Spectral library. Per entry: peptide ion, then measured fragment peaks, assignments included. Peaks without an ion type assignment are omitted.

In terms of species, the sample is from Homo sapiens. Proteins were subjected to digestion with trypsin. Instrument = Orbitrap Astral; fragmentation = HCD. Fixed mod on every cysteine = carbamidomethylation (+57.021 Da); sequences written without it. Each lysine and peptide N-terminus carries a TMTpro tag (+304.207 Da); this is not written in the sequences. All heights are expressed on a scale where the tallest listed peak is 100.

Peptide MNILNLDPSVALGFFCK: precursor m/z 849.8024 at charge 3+
120.080 [16%] (imm F)
266.148 [36%] (int(PSV-H2O))
284.160 [13%] (int(PSV))
436.250 [14%] (b1)
550.303 [53%] (b2)
611.352 [73%] (y2)
663.381 [100%] (b3)
758.412 [24%] (y3)
776.464 [19%] (b4)
890.511 [18%] (b5)
1146.637 [55%] (y7)
Probability correct: 99%

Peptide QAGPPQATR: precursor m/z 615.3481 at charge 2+
112.087 [8%] (imm R-NH3)
158.093 [11%] (y1-NH3)
175.119 [64%] (y1)
226.117 [9%] (int(AGP))
259.140 [9%] (y2-NH3)
305.213 [17%] (intact tag)
323.170 [23%] (int(PPQ))
330.177 [16%] (y3-NH3)
335.182 [6%] (y6²⁺)
347.206 [12%] (y3)
394.206 [9%] (int(PPQA))
405.278 [21%] (a1)
433.273 [65%] (b1)
504.308 [37%] (b2)
555.288 [7%] (y5-NH3)
561.332 [100%] (b3)
606.836 [15%] (parent-NH3²⁺)
652.340 [41%] (y6-NH3)
658.385 [6%] (b4)
669.367 [35%] (y6)
709.360 [22%] (y7-NH3)
726.387 [41%] (y7)
780.404 [11%] (y8-NH3)
797.422 [80%] (y8)
883.502 [12%] (b6)
954.542 [8%] (b7)
Probability correct: 99%

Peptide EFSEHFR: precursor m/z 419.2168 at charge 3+
110.071 [58%] (imm H)
120.080 [100%] (imm F)
157.109 [8%] (y1-H2O)
158.092 [4%] (y1-NH3)
175.118 [26%] (y1)
230.126 [36%] (y3²⁺)
285.132 [4%] (int(HF))
285.641 [9%] (y4-H2O²⁺)
305.160 [11%] (y2-NH3)
305.213 [26%] (intact tag)
322.186 [46%] (y2)
354.142 [7%] (int(SEH))
406.263 [21%] (a1)
434.256 [96%] (b1)
442.220 [5%] (y3-NH3)
459.245 [54%] (y3)
553.330 [7%] (a2)
570.275 [7%] (y4-H2O)
581.321 [23%] (b2)
588.288 [16%] (y4)
640.366 [6%] (a3)
658.292 [4%] (y5-NH3)
668.358 [19%] (b3)
675.317 [32%] (y5)
822.388 [14%] (y6)
Probability correct: 99%

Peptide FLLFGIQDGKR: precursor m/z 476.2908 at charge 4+
112.086 [8%] (imm R-NH3)
120.080 [59%] (imm F)
175.119 [28%] (y1)
205.096 [13%] (int(FG))
305.213 [15%] (intact tag)
332.722 [50%] (y3²⁺)
390.238 [55%] (y4²⁺)
452.282 [49%] (b1)
454.265 [22%] (y5²⁺)
502.298 [21%] (y6-NH3²⁺)
510.810 [24%] (y6²⁺)
537.376 [25%] (a2)
539.319 [64%] (y7²⁺)
565.365 [100%] (b2)
604.337 [19%] (y8-NH3²⁺)
612.852 [79%] (y8²⁺)
650.448 [15%] (a3)
669.391 [13%] (y9²⁺)
678.448 [14%] (b3)
762.445 [11%] (y4-NH3)
Probability correct: 99%